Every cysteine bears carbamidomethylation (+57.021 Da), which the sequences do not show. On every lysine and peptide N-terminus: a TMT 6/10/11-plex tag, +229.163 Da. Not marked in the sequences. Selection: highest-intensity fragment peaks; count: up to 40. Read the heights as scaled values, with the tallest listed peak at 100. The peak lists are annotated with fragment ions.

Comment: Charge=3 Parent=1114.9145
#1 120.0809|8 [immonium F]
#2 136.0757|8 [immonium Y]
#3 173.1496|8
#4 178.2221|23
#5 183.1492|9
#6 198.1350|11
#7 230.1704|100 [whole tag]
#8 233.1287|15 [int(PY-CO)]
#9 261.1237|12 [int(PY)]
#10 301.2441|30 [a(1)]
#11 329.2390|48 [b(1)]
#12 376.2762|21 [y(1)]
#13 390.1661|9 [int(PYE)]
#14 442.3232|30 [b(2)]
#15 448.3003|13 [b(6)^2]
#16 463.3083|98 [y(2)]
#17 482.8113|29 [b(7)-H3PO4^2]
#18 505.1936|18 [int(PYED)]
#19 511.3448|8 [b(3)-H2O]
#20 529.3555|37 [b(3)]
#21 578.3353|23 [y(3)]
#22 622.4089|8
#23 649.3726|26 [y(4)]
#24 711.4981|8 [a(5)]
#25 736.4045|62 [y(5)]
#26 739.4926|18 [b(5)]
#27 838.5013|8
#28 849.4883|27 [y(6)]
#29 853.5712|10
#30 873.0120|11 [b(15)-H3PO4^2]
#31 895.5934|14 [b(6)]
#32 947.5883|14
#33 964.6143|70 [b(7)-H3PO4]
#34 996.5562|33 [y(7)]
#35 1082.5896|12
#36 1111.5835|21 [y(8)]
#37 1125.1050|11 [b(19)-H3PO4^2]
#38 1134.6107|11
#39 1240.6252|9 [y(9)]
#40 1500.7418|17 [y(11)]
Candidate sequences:
  VLSPLRS[+79.9663]PPLLGSESPYEDFLSADSK - 0.60
  VLSPLRSPPLLGSES[+79.9663]PYEDFLSADSK - 0.35
These differ only in where the modification sits.
Source protein: Microtubule-associated protein 1B (Map1b, P14873)
Location: 1389-1414
Protein's organism: Mus musculus

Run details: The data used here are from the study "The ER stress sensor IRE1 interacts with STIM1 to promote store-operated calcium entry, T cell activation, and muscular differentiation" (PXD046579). The sample was taken from Mus musculus. Experimental condition: strain: mouse embryonic fibroblasts; material: cells; medium: 25 mM glucose medium; extract: Fe-NTA phosphopeptide enrichment; mixed genotypes: IRE1 knockout and IRE1 knockout with IRE1-HA re-expression. Enzymatic digestion was performed using trypsin. Instrument used: Orbitrap Fusion Lumos. Fragmentation used: HCD.